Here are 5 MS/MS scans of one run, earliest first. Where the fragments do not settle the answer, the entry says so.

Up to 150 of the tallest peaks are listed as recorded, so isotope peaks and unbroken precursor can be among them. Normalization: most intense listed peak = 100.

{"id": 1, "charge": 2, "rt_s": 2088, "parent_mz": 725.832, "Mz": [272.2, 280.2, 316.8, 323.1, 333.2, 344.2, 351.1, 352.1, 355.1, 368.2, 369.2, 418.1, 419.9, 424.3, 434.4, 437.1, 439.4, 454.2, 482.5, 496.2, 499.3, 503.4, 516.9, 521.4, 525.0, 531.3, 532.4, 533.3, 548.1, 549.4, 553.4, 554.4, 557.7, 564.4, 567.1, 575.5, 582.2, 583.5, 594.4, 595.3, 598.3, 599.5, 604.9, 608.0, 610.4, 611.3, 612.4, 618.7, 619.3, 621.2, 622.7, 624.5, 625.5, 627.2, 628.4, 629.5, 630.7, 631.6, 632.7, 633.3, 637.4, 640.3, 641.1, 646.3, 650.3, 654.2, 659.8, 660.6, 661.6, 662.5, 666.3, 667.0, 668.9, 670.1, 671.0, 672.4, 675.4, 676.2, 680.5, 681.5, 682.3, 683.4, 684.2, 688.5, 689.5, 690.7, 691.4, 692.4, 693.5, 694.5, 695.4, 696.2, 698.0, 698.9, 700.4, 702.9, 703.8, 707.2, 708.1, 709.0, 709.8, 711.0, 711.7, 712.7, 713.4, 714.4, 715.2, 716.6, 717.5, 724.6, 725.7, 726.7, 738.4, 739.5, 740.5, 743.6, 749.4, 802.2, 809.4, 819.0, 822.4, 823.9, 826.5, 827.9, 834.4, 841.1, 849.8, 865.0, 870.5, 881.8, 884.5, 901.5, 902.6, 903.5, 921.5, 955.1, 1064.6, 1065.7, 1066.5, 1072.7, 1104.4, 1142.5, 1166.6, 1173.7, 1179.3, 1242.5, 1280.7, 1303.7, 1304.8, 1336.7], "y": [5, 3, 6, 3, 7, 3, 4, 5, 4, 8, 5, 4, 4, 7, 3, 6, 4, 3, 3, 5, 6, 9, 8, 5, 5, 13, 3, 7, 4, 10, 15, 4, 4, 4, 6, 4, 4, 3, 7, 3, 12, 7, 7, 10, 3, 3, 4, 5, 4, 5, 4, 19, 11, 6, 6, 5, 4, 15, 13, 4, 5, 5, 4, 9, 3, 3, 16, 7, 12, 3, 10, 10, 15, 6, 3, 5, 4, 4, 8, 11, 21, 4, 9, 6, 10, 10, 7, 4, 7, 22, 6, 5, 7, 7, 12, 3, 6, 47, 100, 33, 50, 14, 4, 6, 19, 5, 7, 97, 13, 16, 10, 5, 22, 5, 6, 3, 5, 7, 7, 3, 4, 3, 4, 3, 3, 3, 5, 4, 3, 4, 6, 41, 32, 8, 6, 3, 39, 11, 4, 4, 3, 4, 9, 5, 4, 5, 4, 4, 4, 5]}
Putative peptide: IGGGTYYNAENYK isolated at M+1
Certainty: 90%
Lower-ranked matches: none close
Theoretical neutral mass: 1448.6572 Da
Taxon: Butyrivibrio fibrisolvens
Precursor neutral mass: 1449.649 Da (M+1 peak)
Annotation: 368.2 is b5-H2O+ | 424.3 is y3+ | 531.3 is b6-H2O+ | 532.4 is b6-H2O+ isotope | 549.4 is b6+ | 553.4 is y4+ | 554.4 is y4+ isotope | 624.5 is y5+ | 668.9 is y12++ | 694.5 is b7-H2O+ | 695.4 is b7-H2O+ isotope | 716.6 is prec-H2O++ | 738.4 is y6+ | 739.5 is y6+ isotope | 809.4 is b8-NH3+ | 826.5 is b8+ | 901.5 is y7+ | 1064.6 is y8+ | 1065.7 is y8+ isotope | 1303.7 is b12+ | 1304.8 is b12+ isotope | 1336.7 is y12+

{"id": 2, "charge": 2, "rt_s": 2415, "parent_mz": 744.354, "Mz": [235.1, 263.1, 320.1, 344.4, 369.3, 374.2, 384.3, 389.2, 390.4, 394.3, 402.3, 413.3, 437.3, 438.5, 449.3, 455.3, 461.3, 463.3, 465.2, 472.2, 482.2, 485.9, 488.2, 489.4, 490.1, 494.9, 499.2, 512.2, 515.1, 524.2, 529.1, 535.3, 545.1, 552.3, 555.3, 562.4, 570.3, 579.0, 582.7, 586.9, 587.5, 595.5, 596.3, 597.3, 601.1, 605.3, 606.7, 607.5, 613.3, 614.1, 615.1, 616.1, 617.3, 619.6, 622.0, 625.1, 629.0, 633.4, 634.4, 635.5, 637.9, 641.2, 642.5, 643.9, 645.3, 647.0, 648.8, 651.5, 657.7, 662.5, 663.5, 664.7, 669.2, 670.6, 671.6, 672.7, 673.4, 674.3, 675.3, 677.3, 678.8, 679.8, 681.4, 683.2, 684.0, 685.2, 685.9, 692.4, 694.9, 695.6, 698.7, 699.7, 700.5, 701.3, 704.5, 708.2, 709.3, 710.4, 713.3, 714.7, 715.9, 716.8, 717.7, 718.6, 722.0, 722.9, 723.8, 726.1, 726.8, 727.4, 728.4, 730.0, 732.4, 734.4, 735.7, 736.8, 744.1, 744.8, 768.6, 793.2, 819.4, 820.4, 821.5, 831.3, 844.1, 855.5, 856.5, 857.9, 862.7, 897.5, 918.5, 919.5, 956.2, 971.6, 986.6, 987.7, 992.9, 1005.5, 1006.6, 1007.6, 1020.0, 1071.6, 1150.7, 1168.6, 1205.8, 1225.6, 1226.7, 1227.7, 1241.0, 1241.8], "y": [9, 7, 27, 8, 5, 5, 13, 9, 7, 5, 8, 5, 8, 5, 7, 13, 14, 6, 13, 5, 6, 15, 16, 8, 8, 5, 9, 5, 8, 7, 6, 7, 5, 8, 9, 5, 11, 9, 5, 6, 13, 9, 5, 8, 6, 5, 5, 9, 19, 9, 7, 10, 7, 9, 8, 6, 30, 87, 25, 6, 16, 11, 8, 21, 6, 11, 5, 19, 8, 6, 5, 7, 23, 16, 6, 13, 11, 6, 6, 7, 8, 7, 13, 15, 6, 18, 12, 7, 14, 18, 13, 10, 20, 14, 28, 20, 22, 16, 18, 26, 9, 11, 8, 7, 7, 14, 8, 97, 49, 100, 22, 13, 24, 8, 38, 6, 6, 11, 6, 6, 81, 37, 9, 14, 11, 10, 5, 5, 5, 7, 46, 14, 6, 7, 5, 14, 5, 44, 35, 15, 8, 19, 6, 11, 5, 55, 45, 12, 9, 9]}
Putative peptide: VYGYSVDAN(+0.98)GNVTK
Certainty: 85%
Lower-ranked matches: VYGYSVDANGN(+0.98)VTK 10%
The peaks do not settle the modification site.
Theoretical neutral mass: 1486.6940 Da
Taxon: Butyrivibrio fibrisolvens
Precursor neutral mass: 1486.693 Da
Annotation for the leading candidate: 235.1 is a2+ | 263.1 is b2+ | 320.1 is b3+ | 455.3 is a4+ | 461.3 is y4+ | 465.2 is b4-H2O+ | 552.3 is b5-H2O+ | 570.3 is b5+ | 613.3 is y12++ | 633.4 is y6+ | 634.4 is y6+ isotope | 694.9 is y13++ | 704.5 is y7+ | 735.7 is prec-H2O++ | 819.4 is y8+ | 820.4 is y8+ isotope | 855.5 is b8+ | 856.5 is b8+ isotope | 918.5 is y9+ | 919.5 is y9+ isotope | 1005.5 is y10+ | 1006.6 is y10+ isotope | 1168.6 is y11+ | 1225.6 is y12+ | 1226.7 is y12+ isotope

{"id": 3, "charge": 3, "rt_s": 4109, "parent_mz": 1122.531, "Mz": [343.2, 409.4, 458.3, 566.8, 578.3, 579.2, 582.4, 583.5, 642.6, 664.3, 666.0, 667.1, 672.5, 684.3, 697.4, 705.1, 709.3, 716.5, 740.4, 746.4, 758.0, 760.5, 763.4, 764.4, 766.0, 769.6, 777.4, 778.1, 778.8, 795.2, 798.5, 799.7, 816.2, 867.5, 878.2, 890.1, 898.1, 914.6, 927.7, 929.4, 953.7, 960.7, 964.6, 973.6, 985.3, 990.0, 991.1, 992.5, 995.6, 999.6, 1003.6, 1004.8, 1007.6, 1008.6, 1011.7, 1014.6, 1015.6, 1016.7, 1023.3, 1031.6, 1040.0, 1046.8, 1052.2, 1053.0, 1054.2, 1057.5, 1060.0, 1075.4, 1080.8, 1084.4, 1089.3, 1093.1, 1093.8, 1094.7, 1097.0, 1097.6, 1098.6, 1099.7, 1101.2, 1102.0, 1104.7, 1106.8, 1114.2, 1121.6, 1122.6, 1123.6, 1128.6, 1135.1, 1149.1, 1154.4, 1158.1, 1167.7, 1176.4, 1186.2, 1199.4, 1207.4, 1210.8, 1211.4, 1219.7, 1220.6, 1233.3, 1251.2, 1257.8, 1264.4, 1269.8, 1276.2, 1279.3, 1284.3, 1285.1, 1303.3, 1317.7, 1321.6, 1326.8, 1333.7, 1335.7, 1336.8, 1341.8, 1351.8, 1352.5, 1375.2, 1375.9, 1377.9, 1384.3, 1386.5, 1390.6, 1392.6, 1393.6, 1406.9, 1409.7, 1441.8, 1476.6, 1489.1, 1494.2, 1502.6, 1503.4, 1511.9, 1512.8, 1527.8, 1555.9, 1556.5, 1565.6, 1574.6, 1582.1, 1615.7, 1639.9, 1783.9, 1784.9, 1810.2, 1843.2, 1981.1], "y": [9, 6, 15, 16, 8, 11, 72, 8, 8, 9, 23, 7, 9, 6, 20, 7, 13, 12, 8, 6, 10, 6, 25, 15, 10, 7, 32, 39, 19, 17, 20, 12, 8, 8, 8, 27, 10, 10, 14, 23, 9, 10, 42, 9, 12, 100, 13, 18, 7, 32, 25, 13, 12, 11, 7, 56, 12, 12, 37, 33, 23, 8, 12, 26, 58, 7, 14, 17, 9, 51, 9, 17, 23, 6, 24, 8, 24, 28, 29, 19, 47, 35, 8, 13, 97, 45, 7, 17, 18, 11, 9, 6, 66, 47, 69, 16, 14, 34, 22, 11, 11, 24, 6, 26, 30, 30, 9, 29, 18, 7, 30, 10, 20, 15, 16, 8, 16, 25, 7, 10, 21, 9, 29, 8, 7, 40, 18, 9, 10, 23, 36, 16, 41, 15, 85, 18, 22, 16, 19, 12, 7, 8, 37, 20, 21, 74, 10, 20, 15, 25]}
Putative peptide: RAFEGTDFAQLDGM(+15.99)LDGPSAAAISETDPAAPAR isolated at M+1
Certainty: 50%
Lower-ranked matches: RAFEGTDFAQ(+0.98)LDGM(+15.99)LDGPSAAAISETDPAAPAR 40%
The 1 Da shift has two readings: isotope or deamidation.
Taxon: Butyrivibrio fibrisolvens
Precursor neutral mass: 3364.571 Da (M+1 peak)
Annotation for the leading candidate: 343.2 is y3+ | 582.4 is y6+ | 583.5 is y6+ isotope | 697.4 is y7+ | 705.1 is b13++ | 760.5 is b7-NH3+ | 777.4 is b7+ | 798.5 is y8+ | 799.7 is y8+ isotope | 960.7 is b18-H2O++ | 995.6 is b9+ | 1007.6 is y21++ | 1014.6 is y10+ | 1015.6 is y10+ isotope | 1084.4 is b21++ | 1176.4 is b23++ | 1210.8 is b24-H2O++ | 1219.7 is b24++ or b11-NH3+ | 1269.8 is y13+ | 1284.3 is b25++ | 1333.7 is b12-H2O+ | 1352.5 is y27++ | 1390.6 is b13-H2O+ | 1409.7 is y15-H2O+ | 1476.6 is b29++ | 1511.9 is b30++ | 1527.8 is a14+ | 1783.9 is b16+ | 1784.9 is b16+ isotope

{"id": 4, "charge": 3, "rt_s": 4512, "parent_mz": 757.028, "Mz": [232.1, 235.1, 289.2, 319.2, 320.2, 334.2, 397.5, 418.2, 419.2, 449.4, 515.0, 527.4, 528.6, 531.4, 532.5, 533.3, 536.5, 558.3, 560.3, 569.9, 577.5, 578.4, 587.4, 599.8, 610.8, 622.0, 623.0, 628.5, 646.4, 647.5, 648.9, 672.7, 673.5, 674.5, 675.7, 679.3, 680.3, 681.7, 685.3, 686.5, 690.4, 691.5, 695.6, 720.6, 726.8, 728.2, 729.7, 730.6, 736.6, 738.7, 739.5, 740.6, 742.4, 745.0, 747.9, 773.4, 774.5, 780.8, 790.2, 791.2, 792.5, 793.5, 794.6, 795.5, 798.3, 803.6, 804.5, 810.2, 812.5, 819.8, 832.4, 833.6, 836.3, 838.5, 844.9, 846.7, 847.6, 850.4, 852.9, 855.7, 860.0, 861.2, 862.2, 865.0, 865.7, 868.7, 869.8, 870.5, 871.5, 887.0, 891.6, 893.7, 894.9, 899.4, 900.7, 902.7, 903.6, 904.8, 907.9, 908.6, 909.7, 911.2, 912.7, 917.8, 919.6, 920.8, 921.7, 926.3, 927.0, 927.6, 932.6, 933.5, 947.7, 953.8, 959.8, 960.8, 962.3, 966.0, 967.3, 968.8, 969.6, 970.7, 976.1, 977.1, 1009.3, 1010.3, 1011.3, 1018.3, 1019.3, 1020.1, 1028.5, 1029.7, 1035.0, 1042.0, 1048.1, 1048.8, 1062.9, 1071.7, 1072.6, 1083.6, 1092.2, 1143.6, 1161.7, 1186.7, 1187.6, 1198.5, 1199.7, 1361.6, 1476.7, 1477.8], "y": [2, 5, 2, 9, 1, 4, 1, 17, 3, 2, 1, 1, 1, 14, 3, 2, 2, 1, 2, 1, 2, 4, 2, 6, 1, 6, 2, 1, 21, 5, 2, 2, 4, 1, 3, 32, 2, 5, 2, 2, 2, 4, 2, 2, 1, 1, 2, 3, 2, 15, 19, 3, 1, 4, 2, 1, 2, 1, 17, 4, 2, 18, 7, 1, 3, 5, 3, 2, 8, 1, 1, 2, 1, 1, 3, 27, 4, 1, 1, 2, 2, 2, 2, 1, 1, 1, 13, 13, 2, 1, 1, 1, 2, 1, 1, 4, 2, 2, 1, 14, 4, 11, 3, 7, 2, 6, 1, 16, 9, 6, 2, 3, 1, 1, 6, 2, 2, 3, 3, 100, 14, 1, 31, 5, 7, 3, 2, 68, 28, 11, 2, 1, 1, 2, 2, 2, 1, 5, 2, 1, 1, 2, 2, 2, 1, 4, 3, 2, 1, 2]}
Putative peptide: SFVN(+0.98)EITKYDYDFDLVSGR
Certainty: 95%
Lower-ranked matches: none close
Theoretical neutral mass: 2268.0586 Da
Taxon: Butyrivibrio fibrisolvens
Precursor neutral mass: 2268.062 Da
Annotation: 235.1 is b2+ | 319.2 is y3+ | 334.2 is b3+ | 418.2 is y4+ | 419.2 is y4+ isotope | 531.4 is y5+ | 532.5 is y5+ isotope | 536.5 is y9++ | 578.4 is b5+ | 599.8 is b10++ | 646.4 is y6+ | 647.5 is y6+ isotope | 679.3 is y17+++ | 691.5 is b6+ | 739.5 is y12++ | 790.2 is y13++ | 793.5 is y7+ | 794.6 is y7+ isotope | 812.5 is b13++ | 846.7 is y14++ | 869.8 is b14++ | 908.6 is y8+ | 909.7 is y8+ isotope | 911.2 is y15++ | 926.3 is b15++ | 968.8 is y16++ | 976.1 is b16++ | 1018.3 is y17++ | 1071.7 is y9+ | 1072.6 is y9+ isotope

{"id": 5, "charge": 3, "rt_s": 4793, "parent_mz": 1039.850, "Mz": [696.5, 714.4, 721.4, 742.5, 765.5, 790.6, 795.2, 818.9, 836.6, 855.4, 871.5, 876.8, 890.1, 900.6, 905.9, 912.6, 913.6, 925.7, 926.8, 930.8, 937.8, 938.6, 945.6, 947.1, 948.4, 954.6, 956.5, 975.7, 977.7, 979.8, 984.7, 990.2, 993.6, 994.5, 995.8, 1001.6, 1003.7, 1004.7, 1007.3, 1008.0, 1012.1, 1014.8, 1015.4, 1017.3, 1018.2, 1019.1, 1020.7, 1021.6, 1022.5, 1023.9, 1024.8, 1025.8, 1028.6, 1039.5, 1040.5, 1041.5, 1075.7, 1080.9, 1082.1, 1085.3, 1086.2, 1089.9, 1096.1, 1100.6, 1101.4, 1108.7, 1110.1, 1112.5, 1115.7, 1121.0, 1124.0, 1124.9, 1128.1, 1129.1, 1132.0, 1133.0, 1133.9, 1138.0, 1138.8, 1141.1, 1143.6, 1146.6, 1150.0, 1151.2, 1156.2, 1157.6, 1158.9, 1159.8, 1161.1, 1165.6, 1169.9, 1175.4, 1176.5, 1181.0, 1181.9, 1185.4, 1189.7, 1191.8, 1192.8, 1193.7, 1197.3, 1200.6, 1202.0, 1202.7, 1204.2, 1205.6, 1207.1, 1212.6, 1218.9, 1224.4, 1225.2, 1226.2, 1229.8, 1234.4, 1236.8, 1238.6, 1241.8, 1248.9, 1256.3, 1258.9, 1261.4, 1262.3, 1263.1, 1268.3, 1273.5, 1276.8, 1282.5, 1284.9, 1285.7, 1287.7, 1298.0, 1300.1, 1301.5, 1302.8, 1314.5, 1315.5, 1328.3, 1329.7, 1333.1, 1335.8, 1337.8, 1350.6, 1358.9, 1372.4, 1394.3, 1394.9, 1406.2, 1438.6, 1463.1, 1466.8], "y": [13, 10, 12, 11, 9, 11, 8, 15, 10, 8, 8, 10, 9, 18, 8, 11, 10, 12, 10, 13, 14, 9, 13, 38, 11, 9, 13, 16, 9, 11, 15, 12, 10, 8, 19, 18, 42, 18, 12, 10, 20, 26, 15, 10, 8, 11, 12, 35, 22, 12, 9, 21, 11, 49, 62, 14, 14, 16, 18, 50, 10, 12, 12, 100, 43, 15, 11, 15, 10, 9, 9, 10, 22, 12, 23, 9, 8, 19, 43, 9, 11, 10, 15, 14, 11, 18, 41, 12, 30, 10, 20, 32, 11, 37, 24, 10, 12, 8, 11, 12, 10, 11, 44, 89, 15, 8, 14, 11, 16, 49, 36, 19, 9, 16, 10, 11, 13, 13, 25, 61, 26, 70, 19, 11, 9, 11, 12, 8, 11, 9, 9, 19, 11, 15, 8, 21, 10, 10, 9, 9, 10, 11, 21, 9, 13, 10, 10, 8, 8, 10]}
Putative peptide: SEIASLLSFYLNAAGIGSYTLSGDNYPHR isolated at M+1
Certainty: 90%
Lower-ranked matches: none close
Theoretical neutral mass: 3115.5251 Da
Taxon: Butyrivibrio fibrisolvens
Precursor neutral mass: 3116.528 Da (M+1 peak)
Annotation: 714.4 is b7+ | 790.6 is y14++ | 890.1 is y17++ | 947.1 is y18++ | 948.4 is b9+ | 1003.7 is y19++ | 1085.3 is y20++ | 1158.9 is b23++ or y21++ | 1202.0 is y22++ | 1258.9 is y23++ | 1358.9 is y25++

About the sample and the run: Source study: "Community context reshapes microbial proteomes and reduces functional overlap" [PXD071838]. Seven gut bacterial species were grown in YCFA medium with wheat straw fiber or fructose as single cultures, pairwise cultures and four-member consortia to test how community partners reshape each species' proteome. Cell pellets and culture supernatants were profiled by GeLC-MS/MS or fractionated shotgun proteomics. The digesting enzyme was trypsin. MS2 fragmentation method: CID. MS2 resolution: low (0.5 m/z tolerance).